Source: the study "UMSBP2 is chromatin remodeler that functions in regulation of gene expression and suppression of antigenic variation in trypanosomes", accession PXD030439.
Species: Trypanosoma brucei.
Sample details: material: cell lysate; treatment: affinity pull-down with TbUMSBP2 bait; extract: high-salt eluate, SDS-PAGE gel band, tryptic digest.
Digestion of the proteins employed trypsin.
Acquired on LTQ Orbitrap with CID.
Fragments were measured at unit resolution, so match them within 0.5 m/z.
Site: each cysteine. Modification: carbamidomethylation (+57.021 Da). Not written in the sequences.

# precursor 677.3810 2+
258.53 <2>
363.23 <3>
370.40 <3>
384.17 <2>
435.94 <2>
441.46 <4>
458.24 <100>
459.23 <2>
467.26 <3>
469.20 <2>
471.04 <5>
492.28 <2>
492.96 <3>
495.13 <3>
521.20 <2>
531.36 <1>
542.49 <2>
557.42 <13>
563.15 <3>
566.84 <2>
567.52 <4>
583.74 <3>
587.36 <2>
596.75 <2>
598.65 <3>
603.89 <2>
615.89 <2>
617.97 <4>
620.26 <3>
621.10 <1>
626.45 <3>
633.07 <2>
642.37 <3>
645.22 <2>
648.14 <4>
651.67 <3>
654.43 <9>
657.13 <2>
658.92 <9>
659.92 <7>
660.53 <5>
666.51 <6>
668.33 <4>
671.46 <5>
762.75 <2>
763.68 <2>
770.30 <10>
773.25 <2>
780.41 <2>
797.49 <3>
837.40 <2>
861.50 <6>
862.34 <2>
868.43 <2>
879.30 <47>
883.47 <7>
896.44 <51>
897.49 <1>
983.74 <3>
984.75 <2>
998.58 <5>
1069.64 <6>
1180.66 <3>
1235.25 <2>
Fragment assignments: [(458.24, "y4"), (557.42, "y5 +V"), (671.46, "y6 +N"), (770.30, "y7 +V"), (883.47, "y8 +L"), (998.58, "y9 +D"), (1069.64, "y10 +A"), (471.04, "b5"), (797.49, "b8 +LVN"), (896.44, "b9 +V"), (654.43, "y6-NH3"), (780.41, "b8-NH3"), (879.30, "b9-NH3"), (668.33, "precursor-H2O 2+"), (459.23, "y4 iso1"), (897.49, "b9 iso1")]
Ranked matches:
1. GNIADLVNVPSVR (prob. 0.99)
Formula: C58H100N18O19
Share of listed intensity explained: 66%
Protein match: Cytosolic leucyl aminopeptidase, putative (Tb08.28F14.550, Q57W67)
Order not fixed by the main ion series: G1-I3, P10-R13